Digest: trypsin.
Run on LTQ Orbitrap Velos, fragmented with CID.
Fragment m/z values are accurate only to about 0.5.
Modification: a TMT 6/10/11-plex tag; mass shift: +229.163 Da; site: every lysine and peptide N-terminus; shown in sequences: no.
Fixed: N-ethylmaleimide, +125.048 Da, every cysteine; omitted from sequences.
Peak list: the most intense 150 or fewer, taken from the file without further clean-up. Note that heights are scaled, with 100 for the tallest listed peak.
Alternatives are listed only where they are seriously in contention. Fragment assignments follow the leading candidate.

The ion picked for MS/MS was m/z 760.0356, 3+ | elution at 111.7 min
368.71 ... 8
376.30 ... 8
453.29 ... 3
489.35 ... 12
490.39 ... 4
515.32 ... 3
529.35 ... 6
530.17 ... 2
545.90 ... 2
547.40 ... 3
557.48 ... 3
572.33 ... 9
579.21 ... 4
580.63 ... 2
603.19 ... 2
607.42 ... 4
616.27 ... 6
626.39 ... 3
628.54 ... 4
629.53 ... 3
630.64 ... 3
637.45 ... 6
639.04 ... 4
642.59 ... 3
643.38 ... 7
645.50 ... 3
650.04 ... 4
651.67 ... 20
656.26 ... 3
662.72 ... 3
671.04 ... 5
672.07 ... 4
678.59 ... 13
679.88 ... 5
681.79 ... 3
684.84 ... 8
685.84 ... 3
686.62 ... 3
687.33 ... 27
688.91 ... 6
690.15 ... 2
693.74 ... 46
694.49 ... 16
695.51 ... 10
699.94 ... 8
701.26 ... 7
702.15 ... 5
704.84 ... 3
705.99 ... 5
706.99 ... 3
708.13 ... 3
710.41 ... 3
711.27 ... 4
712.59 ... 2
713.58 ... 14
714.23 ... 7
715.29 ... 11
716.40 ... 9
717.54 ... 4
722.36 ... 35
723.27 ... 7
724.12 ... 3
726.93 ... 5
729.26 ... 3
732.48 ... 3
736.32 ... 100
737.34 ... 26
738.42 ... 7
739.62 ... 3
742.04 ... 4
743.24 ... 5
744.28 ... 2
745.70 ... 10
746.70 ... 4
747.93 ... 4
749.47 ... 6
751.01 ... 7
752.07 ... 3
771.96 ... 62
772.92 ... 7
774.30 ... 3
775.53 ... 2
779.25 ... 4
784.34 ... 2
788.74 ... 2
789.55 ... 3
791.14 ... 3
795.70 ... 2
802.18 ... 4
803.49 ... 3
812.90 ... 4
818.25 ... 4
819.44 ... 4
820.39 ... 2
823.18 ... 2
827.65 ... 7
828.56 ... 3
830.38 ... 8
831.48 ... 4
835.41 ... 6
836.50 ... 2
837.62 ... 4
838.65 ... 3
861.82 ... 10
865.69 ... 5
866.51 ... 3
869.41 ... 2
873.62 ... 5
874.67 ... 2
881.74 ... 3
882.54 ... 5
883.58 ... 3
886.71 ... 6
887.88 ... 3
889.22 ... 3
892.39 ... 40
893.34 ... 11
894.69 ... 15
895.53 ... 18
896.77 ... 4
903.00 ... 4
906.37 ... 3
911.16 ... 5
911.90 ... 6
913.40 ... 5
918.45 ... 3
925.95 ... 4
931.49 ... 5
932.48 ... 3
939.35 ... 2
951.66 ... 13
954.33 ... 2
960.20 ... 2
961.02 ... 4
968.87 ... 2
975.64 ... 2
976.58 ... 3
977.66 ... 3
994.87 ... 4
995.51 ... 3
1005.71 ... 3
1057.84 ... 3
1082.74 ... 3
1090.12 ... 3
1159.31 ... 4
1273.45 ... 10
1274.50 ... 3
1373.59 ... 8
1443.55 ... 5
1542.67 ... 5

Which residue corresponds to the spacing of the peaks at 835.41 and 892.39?
Measured gap 56.98 versus residue mass 57.02: a match to glycine (G).

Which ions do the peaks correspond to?
736.32 is y5 | 771.96 is b11^2+ | 693.74 is b9^2+ | 892.39 is y7 | 722.36 is b10^2+ | 687.33 is a4 | 737.34 is y5 13C | 713.58 is b10-H2O^2+ | 715.29 is b4 | 893.34 is y7 13C | 1273.45 is b8 | 830.38 is b5 | 684.84 is b9-H2O^2+ | 529.35 is b3 | 835.41 is y6 | 1443.55 is b10 | 1542.67 is b11 | 931.49 is b6 | 831.48 is b5 13C | 1274.50 is b8 13C | 932.48 is b6 13C | 530.17 is b3 13C | 836.50 is y6 13C

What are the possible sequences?
GELWDTCNIGVPWYDR
Posterior probability: 0.99
Other possibilities: none in contention